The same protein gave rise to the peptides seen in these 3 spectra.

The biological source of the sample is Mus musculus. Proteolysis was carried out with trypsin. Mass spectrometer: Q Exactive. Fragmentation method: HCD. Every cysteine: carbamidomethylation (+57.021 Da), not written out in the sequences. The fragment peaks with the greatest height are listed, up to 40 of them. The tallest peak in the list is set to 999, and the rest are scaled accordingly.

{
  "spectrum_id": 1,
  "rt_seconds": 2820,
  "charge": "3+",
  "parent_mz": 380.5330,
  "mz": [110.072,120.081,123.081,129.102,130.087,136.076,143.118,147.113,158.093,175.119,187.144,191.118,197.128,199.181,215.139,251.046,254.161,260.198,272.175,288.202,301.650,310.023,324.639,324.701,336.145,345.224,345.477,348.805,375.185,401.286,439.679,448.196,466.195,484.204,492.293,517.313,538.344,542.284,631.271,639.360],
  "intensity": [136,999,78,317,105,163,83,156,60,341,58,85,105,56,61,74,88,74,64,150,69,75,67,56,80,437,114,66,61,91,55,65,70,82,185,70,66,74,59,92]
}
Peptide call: QDKEFFGLR (prob. 99%)
Assignments: 120.08 = imm. F; 345.22 = y3; 175.12 = y1; 492.29 = y4; 288.20 = y2; 639.36 = y5; 484.20 = b4-NH3; 158.09 = y1-NH3; 631.27 = b5-NH3

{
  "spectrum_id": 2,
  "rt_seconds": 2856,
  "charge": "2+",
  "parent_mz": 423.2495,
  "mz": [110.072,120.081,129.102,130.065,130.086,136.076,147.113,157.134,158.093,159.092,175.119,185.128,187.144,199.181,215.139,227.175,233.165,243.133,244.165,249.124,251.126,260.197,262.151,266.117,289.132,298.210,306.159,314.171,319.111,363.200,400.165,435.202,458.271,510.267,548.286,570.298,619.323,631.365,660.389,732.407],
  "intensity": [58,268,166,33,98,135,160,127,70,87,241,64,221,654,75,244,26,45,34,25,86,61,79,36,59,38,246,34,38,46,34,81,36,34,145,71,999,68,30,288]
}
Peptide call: ILAIEMR (prob. 99%)
Assignments: 619.32 = y5; 199.18 = a2; 732.41 = y6; 306.16 = y2; 227.18 = b2; 175.12 = y1; 548.29 = y4; 157.13 = internal LA-CO; 435.20 = y3; 215.14 = internal IE-CO; 158.09 = y1-NH3; 185.13 = internal LA; 289.13 = y2-NH3; 243.13 = internal IE; 298.21 = b3; 314.17 = internal AIE

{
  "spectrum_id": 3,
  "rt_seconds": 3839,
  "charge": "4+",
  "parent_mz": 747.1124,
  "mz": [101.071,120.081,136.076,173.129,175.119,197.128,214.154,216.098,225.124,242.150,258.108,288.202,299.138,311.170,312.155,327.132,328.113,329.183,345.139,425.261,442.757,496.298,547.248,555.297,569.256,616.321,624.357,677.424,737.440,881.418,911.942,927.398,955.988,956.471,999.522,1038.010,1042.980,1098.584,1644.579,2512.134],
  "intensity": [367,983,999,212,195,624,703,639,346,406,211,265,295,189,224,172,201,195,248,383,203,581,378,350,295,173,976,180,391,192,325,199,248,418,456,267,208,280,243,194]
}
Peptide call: QLSQEYYYAQQHNSFVDFLQAHLR (prob. 99%)
Assignments: 136.08 = imm. Y; 120.08 = imm. F; 624.36 = y5; 214.15 = a2; 216.10 = internal SQ; 496.30 = y4; 242.15 = b2; 737.44 = y6; 425.26 = y3; 101.07 = a1; 225.12 = b2-NH3; 911.94 = y15-NH3^2+; 569.26 = b5-NH3; 299.14 = internal YY-CO; 288.20 = y2; 345.14 = internal SQE; 955.99 = y16^2+; 312.16 = b3-NH3; 258.11 = internal QE; 442.76 = y7^2+; 329.18 = b3; 175.12 = y1; 2512.13 = y20-NH3; 311.17 = b3-H2O; 327.13 = internal YY

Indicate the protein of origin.
E3 ubiquitin-protein ligase RNF213 (Rnf213, E9Q555).